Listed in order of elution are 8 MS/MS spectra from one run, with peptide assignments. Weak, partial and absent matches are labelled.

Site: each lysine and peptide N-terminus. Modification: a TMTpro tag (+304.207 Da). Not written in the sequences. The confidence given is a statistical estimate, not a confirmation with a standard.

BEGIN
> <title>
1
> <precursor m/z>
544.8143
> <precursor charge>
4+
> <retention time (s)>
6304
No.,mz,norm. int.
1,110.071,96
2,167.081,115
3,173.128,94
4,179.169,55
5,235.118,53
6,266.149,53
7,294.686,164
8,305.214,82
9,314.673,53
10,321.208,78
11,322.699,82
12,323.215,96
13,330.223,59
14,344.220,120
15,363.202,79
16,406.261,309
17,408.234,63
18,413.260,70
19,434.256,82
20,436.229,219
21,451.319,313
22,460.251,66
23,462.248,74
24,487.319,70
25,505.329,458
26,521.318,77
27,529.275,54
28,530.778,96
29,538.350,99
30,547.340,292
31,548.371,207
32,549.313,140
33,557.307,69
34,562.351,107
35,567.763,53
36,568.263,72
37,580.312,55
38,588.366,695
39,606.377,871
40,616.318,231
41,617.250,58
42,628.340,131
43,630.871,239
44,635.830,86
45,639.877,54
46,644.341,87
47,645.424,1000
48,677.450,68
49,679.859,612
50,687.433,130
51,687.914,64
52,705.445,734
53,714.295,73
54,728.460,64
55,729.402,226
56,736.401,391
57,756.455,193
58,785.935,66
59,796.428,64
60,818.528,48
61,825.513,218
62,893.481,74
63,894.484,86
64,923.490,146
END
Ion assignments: 451.32 y1+ +K | 548.37 y2+ +P | 645.42 y3+ +P | 323.22 y3++ | 923.49 y5+ +PT(ph) | 462.25 y5++ | 530.78 y6++ +H | 580.31 y7++ +V | 644.34 y8++ +Q | 679.86 y9++ +A | 736.40 y10++ +L | 785.94 y11++ +V | 406.26 b1+ +T | 505.33 b2+ +V | 606.38 b3+ +T | 705.45 b4+ +V | 818.53 b5+ +L | 728.46 y4-H3PO4+ | 825.51 y5-H3PO4+ | 413.26 y5-H3PO4++ | 635.83 y8-NH3++ | 630.87 y9-H3PO4++ | 487.32 b2-H2O+ | 588.37 b3-H2O+ | 687.43 b4-H2O+ | 677.45 a4+ | 235.12 int(HP) | 436.23 int(AQVH) | 110.07 imm(H) | 305.21 cleaved tag
Proposed peptide: TVTVLAQVHPT(ph)PPK (very high, 99%)
Formula: C84[13C]14H165N20[15N]4O28P
Matched intensity: 69%
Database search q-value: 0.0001

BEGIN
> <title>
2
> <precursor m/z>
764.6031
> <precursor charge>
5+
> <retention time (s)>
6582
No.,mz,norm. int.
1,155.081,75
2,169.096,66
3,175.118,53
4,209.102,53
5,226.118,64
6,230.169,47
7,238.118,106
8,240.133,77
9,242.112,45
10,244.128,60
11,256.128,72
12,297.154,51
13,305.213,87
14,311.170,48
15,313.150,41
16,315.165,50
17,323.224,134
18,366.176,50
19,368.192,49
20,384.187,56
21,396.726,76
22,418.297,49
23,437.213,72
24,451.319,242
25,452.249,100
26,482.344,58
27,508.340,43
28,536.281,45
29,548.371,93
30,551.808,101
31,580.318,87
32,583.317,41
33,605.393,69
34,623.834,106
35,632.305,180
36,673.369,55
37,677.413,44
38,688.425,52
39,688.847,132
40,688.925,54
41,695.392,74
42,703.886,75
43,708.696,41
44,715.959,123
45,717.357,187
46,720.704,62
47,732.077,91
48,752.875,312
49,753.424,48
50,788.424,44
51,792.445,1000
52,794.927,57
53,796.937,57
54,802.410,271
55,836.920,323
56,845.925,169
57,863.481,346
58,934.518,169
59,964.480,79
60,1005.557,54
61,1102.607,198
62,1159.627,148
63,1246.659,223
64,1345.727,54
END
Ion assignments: 175.12 y1+ +R | 695.39 y6+ | 792.45 y7+ +P | 396.73 y7++ | 863.48 y8+ +A | 934.52 y9+ +A | 1005.56 y10+ +A | 1102.61 y11+ +P | 551.81 y11++ | 1159.63 y12+ +G | 580.32 y12++ | 1246.66 y13+ +S | 623.83 y13++ | 1345.73 y14+ +V | 673.37 y14++ | 794.93 y17++ +SGV | 632.31 b9++ | 688.85 b10++ +L | 717.36 b11++ +G | 752.88 b12++ +A | 802.41 b13++ +V | 845.93 b14++ +S | 583.32 b9-H3PO4++ | 703.89 b12-H3PO4++ | 753.42 b13-H3PO4++ | 796.94 b14-H3PO4++ | 836.92 b14-H2O++ | 964.48 b17-H2O++ | 155.08 int(PG) | 169.10 int(PA) | 226.12 int(GPA) | 238.12 int(PAS-H2O) | 240.13 int(PAA) | 242.11 int(SPG) | 244.13 int(SGV) | 256.13 int(PAS) | 297.15 int(GPAA) | 311.17 int(PAAA) | 313.15 int(SGPA) | 315.17 int(GAVS) | 368.19 int(PAAQ) | 305.21 cleaved tag
Proposed peptide: AHSS(ph)PASLQLGAVSPGTLTASGVVSGPAAAPAAQHLR (low, 50%); AHS(ph)SPASLQLGAVSPGTLTASGVVSGPAAAPAAQHLR (very low, 20%); AHSSPAS(ph)LQLGAVSPGTLTASGVVSGPAAAPAAQHLR (very low, 15%)
Same sequence; the site is what is uncertain.

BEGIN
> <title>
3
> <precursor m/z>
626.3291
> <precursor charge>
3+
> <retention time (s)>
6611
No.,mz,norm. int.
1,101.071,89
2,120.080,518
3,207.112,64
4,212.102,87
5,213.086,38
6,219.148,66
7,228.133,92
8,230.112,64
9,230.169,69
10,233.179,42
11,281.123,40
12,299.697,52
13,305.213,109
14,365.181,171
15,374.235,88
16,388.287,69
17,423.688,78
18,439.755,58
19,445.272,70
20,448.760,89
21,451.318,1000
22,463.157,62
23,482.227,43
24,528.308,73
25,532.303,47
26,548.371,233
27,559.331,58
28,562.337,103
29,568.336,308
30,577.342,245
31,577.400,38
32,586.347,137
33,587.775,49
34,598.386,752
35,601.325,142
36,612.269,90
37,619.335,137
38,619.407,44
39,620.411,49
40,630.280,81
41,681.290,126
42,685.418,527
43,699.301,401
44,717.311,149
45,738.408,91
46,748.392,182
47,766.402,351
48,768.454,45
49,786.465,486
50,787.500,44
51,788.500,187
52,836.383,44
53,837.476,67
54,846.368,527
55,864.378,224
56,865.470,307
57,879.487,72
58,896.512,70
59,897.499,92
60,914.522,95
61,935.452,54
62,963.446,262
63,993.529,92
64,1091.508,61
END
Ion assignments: 451.32 y1+ +K | 598.39 y2+ +F | 299.70 y2++ | 685.42 y3+ +S | 786.47 y4+ +T | 914.52 y5+ +Q | 630.28 b3+ +S(ph)AS | 717.31 b4+ +S | 864.38 b5+ +F | 963.45 b6+ +V | 1091.51 b7+ +Q | 768.45 y4-H2O+ | 896.51 y5-H2O+ | 897.50 y5-NH3+ | 448.76 y5-H2O++ | 445.27 b2-H3PO4+ | 532.30 b3-H3PO4+ | 612.27 b3-H2O+ | 619.34 b4-H3PO4+ | 699.30 b4-H2O+ | 766.40 b5-H3PO4+ | 846.37 b5-H2O+ | 865.47 b6-H3PO4+ | 993.53 b7-H3PO4+ | 836.38 a5+ | 935.45 a6+ | 212.10 int(QT-H2O) | 228.13 int(VQ) | 230.11 int(QT) | 101.07 imm(Q) | 120.08 imm(F) | 305.21 cleaved tag
Proposed peptide: S(ph)ASSFVQTSFK (very high, 98%)
Formula: C69[13C]14H132N15[15N]4O27P
Matched intensity: 69%
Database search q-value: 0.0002

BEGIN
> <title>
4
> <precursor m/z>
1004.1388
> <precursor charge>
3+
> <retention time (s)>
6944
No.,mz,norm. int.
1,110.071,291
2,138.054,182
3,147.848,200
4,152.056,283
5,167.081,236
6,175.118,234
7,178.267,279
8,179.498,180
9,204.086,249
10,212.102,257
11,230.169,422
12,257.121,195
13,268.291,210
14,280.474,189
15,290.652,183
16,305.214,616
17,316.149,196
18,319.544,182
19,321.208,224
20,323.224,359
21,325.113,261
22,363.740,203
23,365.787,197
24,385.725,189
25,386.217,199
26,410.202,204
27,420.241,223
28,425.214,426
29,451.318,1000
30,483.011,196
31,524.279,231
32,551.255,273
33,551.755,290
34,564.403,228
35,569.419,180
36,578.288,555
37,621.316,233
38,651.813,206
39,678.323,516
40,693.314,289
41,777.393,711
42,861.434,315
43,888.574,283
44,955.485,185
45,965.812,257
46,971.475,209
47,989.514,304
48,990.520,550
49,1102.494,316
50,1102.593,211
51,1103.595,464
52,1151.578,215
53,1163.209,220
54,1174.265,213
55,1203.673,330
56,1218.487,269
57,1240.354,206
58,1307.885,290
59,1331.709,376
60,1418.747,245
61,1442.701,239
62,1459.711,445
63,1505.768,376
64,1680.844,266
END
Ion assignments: 175.12 y1+ +R | 425.21 y3+ +SY | 524.28 y4+ +V | 989.51 y8+ | 1102.59 y9+ +I | 420.24 b1+ +D | 678.32 b3+ +EE | 777.39 b4+ +V | 110.07 imm(H) | 305.21 cleaved tag | 990.52 y8+ iso1 | 1103.60 y9+ iso1
Proposed peptide: DEEVS(ph)SADISSSSEVISQHLVSYR with an M+2 precursor (low, 50%); DEEVSS(ph)ADISSSSEVISQHLVSYR with an M+2 precursor (very low, 30%)
Same sequence; the site is what is uncertain.

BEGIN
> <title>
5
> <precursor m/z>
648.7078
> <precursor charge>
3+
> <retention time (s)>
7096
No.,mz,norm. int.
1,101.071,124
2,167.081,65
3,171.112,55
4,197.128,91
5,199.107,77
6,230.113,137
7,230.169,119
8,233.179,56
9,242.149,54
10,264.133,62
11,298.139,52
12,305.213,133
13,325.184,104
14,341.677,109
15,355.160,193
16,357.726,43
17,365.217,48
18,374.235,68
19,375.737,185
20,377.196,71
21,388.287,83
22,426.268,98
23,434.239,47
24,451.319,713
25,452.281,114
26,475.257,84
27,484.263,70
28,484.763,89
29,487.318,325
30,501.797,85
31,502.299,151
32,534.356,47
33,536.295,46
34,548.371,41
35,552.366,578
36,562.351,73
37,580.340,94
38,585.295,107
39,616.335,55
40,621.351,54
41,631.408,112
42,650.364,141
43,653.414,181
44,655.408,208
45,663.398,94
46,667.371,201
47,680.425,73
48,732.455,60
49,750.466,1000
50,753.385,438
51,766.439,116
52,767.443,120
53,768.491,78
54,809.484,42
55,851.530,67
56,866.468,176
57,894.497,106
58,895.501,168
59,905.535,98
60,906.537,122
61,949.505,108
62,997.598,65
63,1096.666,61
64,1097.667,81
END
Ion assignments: 451.32 y1+ +K | 552.37 y2+ +T | 653.41 y3+ +T | 750.47 y4+ +P | 375.74 y4++ | 585.30 b2+ +S(ph)L | 753.39 b4+ +PA | 866.47 b5+ +L | 534.36 y2-H2O+ | 732.46 y4-H2O+ | 487.32 b2-H3PO4+ | 655.41 b4-H3PO4+ | 768.49 b5-H3PO4+ | 949.51 b6-H2O+ | 997.60 b7-H3PO4+ | 1096.67 b8-H3PO4+ | 171.11 int(PT-CO) | 197.13 int(VP) | 199.11 int(PT) | 230.11 int(TQ) | 325.18 int(QVP) | 101.07 imm(Q) | 305.21 cleaved tag | 1097.67 b8-H3PO4+ iso1
Proposed peptide: S(ph)LPALTQVPTTK (very high, 98%)
Formula: C72[13C]14H149N16[15N]4O27P
Matched intensity: 59%
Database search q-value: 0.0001

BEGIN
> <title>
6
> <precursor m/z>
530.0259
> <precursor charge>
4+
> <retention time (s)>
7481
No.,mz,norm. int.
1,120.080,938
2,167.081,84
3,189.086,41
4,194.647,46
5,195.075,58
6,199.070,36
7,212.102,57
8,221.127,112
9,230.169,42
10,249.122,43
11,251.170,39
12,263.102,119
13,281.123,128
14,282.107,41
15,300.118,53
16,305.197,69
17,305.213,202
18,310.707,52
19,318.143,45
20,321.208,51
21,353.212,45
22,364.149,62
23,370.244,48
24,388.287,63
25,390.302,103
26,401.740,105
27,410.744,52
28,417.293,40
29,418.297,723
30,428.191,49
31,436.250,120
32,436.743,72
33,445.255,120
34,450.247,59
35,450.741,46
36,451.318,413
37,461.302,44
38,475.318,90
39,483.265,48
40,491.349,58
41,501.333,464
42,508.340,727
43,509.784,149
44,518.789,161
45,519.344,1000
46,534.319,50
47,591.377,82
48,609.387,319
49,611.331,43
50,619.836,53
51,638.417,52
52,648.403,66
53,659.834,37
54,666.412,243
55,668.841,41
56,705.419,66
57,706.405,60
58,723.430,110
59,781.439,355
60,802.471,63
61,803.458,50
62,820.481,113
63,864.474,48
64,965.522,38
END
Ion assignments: 451.32 y1+ +K | 508.34 y2+ +G | 609.39 y3+ +T | 305.20 y3++ | 723.43 y4+ +N | 820.48 y5+ +P | 410.74 y5++ | 418.30 b1+ +L | 519.34 b2+ +T | 666.41 b3+ +F | 781.44 b4+ +D | 591.38 y3-H2O+ | 705.42 y4-H2O+ | 706.41 y4-NH3+ | 353.21 y4-H2O++ | 802.47 y5-H2O+ | 803.46 y5-NH3+ | 401.74 y5-H2O++ | 445.26 y6-H3PO4++ | 518.79 y7-H3PO4++ | 619.84 y9-H3PO4++ | 501.33 b2-H2O+ | 648.40 b3-H2O+ | 864.47 b5-H2O+ | 965.52 b6-H2O+ | 390.30 a1+ | 491.35 a2+ | 638.42 a3+ | 212.10 int(PN) | 221.13 int(TF-CO) | 249.12 int(TF) | 263.10 int(FD) | 364.15 int(TFD) | 120.08 imm(F) | 305.21 cleaved tag
Proposed peptide: LTFDTTFS(ph)PNTGK (high, 95%)
Formula: C80[13C]14H148N17[15N]4O31P
Matched intensity: 81%
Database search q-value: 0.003

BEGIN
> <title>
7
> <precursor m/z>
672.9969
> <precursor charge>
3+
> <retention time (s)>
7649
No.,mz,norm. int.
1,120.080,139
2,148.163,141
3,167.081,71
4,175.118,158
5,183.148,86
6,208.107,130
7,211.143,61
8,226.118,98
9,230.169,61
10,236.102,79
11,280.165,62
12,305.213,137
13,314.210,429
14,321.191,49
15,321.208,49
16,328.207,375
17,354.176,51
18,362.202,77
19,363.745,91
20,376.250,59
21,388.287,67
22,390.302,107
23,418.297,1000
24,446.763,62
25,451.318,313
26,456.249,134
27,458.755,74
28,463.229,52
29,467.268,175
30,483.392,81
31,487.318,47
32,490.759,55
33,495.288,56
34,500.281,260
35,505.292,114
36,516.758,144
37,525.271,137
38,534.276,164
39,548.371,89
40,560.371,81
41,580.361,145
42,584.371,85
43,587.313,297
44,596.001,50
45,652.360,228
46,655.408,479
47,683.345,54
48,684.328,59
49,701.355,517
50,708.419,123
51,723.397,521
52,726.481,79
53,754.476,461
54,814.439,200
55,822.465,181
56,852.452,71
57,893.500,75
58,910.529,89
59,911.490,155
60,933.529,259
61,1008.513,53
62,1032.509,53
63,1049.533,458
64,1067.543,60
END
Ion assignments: 175.12 y1+ +R | 500.28 y4+ +PLD | 587.31 y5+ +S | 701.36 y6+ +N | 814.44 y7+ +L | 911.49 y8+ +P | 456.25 y8++ | 418.30 b1+ +I | 852.45 b5+ | 683.35 y6-H2O+ | 684.33 y6-NH3+ | 490.76 y9-H3PO4++ | 1067.54 y10-H3PO4+ | 534.28 y10-H3PO4++ | 584.37 b3-H3PO4+ | 655.41 b4-H3PO4+ | 754.48 b5-H3PO4+ | 1008.51 b7-H3PO4+ | 390.30 a1+ | 183.15 int(PL-CO) | 211.14 int(PL) | 305.21 cleaved tag
Proposed peptide: IPS(ph)AVSS(ph)PLNSPLDR (high, 95%)
Formula: C75[13C]7H140N20[15N]2O32P2
Matched intensity: 45%

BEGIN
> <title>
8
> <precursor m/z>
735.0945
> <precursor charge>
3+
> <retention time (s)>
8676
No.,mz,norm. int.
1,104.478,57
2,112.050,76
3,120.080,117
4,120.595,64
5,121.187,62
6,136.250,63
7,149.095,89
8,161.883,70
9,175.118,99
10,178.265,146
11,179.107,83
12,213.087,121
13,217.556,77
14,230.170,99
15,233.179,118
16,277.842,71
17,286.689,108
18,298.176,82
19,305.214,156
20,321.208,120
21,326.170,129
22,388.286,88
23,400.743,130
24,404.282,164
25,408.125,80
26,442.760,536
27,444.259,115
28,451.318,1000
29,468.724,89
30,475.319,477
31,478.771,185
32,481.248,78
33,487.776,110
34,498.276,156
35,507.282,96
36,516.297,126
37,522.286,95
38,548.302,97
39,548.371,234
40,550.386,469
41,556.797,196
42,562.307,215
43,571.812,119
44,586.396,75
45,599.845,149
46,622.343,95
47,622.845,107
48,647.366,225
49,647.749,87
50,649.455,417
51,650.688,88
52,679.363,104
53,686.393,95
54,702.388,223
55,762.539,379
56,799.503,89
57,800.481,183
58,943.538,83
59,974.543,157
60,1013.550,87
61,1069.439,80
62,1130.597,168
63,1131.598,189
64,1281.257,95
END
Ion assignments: 451.32 y1+ +K | 550.39 y2+ +V | 649.46 y3+ +V | 762.54 y4+ +I | 475.32 b2+ +GI | 800.48 b5+ +PLD | 974.54 b7+ +SS | 1130.60 b9-H3PO4+ | 326.17 int(PLD) | 305.21 cleaved tag | 1131.60 b9-H3PO4+ iso1
Proposed peptide: GIPLDSSS(ph)SLVIVVK with an M+1 precursor (low, 60%); GIPLDSSSS(ph)LVIVVK with an M+1 precursor (very low, 20%); GIPLDSS(ph)SSLVIVVK with an M+1 precursor (very low, 15%)
Same sequence; the site is what is uncertain.

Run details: Conditions of this sample: fraction: 1. Cleaved with trypsin. Fragmentation used: HCD.